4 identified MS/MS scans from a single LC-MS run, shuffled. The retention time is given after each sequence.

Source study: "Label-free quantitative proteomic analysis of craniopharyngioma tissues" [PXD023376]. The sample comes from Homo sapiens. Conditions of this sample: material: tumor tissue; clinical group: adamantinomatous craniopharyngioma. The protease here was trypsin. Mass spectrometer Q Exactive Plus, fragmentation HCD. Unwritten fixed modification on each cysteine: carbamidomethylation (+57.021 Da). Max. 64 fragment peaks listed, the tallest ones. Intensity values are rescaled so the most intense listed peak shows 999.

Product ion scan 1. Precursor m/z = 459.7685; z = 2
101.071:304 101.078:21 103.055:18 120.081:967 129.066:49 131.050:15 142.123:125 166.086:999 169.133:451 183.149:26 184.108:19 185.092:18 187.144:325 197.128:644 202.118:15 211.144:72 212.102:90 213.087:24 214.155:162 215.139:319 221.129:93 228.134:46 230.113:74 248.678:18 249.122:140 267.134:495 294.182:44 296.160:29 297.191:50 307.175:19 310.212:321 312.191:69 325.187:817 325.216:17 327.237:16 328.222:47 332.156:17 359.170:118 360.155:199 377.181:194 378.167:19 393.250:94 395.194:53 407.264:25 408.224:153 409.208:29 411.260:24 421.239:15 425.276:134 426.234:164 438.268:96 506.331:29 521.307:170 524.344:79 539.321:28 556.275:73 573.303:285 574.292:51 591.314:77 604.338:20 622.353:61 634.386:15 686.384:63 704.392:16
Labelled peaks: 166.086 is y1; 267.134 is y2; 395.194 is y3; 591.314 is y5; 704.392 is y6; 215.139 is b2; 328.222 is b3; 425.276 is b4; 524.344 is b5; 249.122 is y2-H2O; 377.181 is y3-H2O; 378.167 is y3-NH3; 573.303 is y5-H2O; 574.292 is y5-NH3; 686.384 is y6-H2O; 197.128 is b2-H2O; 310.212 is b3-H2O; 407.264 is b4-H2O; 506.331 is b5-H2O; 634.386 is b6-H2O; 187.144 is a2; 183.149 is internal IP-CO; 202.118 is internal QT-CO; 211.144 is internal IP; 212.102 is internal QT-H2O; 228.134 is internal VQ; 230.113 is internal QT; 294.182 is internal TIP-H2O; 312.191 is internal TIP; 325.187 is internal PVQ; 411.260 is internal TIPV; 426.234 is internal PVQT; 438.268 is internal IPVQ; 101.071 is Q immonium; 120.081 is F immonium
Matches:
1. ITIPVQTF 0.99
RT (min): 151.3

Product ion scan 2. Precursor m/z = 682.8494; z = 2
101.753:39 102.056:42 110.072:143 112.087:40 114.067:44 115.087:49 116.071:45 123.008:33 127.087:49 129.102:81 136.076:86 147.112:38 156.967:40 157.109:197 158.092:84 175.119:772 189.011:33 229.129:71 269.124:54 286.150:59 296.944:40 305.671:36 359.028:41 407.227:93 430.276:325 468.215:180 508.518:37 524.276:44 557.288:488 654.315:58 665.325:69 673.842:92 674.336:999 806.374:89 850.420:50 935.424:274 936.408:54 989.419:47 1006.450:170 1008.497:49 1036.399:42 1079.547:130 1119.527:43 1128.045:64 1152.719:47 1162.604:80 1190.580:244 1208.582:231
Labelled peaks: 175.119 is y1; 430.276 is y4; 1008.497 is y9; 1079.547 is y10; 1208.582 is y11; 286.150 is b2; 806.374 is b7; 935.424 is b8; 468.215 is b8^2; 1006.450 is b9; 1119.527 is b10; 1190.580 is b11; 157.109 is y1-H2O; 158.092 is y1-NH3; 229.129 is y2-NH3; 269.124 is b2-NH3; 989.419 is b9-NH3; 673.842 is p-H2O^2; 674.336 is p-NH3^2; 102.056 is E immonium; 112.087 is R-NH3 immonium; 136.076 is Y immonium
Matches:
1. REAASYQEALAR 0.99
RT (min): 27.2

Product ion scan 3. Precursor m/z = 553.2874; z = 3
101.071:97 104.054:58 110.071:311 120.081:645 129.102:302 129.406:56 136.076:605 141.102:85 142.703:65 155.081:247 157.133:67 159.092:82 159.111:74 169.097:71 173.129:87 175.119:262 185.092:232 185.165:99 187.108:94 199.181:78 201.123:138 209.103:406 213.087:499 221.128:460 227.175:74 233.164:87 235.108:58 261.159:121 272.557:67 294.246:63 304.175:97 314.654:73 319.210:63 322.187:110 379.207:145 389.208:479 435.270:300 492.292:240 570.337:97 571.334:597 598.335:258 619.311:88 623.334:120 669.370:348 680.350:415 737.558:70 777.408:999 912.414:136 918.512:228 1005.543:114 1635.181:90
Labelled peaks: 175.119 is y1; 379.207 is y3; 492.292 is y4; 623.334 is y5; 680.350 is y6; 777.408 is y7; 389.208 is y7^2; 209.103 is b2; 322.187 is b3; 435.270 is b4; 598.335 is b5; 669.370 is b6; 304.175 is b3-H2O; 570.337 is a5; 141.102 is internal AP-CO; 155.081 is internal PG; 169.097 is internal AP; 185.092 is internal PD-CO; 199.181 is internal LL-CO; 213.087 is internal PD; 227.175 is internal LL; 233.164 is internal LF-CO; 235.108 is internal YA; 261.159 is internal LF; 104.054 is M immonium; 110.071 is H immonium; 120.081 is F immonium; 136.076 is Y immonium
Matches:
1. HALLYAPDPGMLFGR 0.99
RT (min): 150.4

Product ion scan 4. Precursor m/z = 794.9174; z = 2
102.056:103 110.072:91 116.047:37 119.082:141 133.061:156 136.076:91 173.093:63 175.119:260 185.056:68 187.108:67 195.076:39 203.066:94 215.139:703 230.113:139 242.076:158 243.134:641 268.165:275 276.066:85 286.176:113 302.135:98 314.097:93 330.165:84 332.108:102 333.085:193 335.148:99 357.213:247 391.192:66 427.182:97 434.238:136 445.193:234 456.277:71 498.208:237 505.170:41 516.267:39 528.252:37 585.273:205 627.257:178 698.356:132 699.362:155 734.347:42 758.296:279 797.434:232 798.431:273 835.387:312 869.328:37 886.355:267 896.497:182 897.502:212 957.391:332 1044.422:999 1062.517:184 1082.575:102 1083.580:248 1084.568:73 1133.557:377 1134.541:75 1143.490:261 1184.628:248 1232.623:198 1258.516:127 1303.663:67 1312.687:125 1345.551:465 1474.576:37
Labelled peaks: 175.119 is y1; 434.238 is y4; 734.347 is y7; 835.387 is y8; 1062.517 is y10; 1133.557 is y11; 1232.623 is y12; 1303.663 is y13; 173.093 is b2; 286.176 is b3; 357.213 is b4; 456.277 is b5; 268.165 is b3-H2O
Matches:
1. ATLAVANITNADSATR 0.99
RT (min): 68.7